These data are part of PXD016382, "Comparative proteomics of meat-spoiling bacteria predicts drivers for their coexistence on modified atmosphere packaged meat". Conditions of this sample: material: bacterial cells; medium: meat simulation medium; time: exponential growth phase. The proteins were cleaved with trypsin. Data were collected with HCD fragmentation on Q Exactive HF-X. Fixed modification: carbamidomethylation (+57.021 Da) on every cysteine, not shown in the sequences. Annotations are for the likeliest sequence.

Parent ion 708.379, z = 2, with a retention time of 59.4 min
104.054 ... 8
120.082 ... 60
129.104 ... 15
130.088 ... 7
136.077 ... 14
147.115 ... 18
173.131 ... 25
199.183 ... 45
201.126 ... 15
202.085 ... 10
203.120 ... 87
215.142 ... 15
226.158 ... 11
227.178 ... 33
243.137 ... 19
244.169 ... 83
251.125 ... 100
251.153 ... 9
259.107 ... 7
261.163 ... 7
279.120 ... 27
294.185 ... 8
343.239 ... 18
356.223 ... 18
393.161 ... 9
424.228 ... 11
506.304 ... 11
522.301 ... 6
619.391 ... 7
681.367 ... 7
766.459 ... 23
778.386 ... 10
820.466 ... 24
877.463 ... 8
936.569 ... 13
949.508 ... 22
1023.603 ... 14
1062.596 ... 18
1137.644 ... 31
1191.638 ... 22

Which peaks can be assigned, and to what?
- 147.115: y1 +K
- 244.169: y2 +P
- 343.239: y3 +V
- 506.304: y4 +Y
- 619.391: y5 +L
- 766.459: y6 +F
- 936.569: y8 +GI
- 1023.603: y9 +S
- 1137.644: y10 +N
- 279.120: b2 +FM
- 393.161: b3 +N
- 129.104: y1-H2O
- 130.088: y1-NH3
- 226.158: y2-H2O
- 251.125: a2
- 202.085: int NS
- 259.107: int NSG
- 261.163: int IF
- 424.228: int FLY
- 104.054: Imm-M
- 120.082: Imm-F
- 136.077: Imm-Y

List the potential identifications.
FMNSGIFLYVPK [99%]

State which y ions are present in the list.
y1, y2, y3, y4, y5, y6, y8, y9 and y10.

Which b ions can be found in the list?
b2 and b3.

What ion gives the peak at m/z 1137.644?
The annotation at m/z 1137.644 is y10, which stands for the last 10 residues (NSGIFLYVPK), charge 1+.

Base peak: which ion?
Ion: a2. m/z: 251.125. Corresponds to the first 2 residues (FM), charge 1+, minus CO.